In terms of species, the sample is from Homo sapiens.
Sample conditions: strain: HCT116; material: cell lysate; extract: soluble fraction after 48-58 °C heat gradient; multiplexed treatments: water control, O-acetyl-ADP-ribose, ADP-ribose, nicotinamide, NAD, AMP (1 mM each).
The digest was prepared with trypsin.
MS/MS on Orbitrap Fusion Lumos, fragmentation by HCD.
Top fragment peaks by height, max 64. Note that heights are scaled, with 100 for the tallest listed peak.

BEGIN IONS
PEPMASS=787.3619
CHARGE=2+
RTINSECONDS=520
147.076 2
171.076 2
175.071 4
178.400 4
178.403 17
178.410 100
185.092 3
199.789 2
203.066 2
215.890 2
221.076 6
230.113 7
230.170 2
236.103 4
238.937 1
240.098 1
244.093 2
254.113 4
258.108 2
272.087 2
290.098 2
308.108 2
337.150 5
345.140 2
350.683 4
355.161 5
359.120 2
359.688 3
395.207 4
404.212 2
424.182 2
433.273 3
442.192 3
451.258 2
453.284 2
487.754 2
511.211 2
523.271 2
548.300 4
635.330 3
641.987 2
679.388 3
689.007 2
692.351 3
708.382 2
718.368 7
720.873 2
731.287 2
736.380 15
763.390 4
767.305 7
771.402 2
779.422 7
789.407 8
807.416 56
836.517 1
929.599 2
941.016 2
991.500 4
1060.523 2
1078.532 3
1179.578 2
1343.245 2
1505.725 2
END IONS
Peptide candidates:
- [TMTpro]-QDSTAPSSTSSSD (confident)
Formula: C55[13C]7H101N15[15N]2O30 | Error: +1.1 ppm | Explained intensity: 37% | Bonds covered: 10 of 12 | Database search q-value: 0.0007 | Termini: one end was not made by the enzyme | Order taken from the database: P6-S7, S12-D13
Peak assignments: 807.416 = b5; 736.380 = b4; 789.407 = b5-H2O; 767.305 = y8; 718.368 = b4-H2O; 779.422 = a5; 221.076 = y2; 548.300 = b2; 991.500 = b7; 433.273 = b1; 1078.532 = b8; 635.330 = b3; 203.066 = y2-H2O; 708.382 = a4; 290.098 = y3-H2O; 1060.523 = b8-H2O; 1179.578 = b9; 308.108 = y3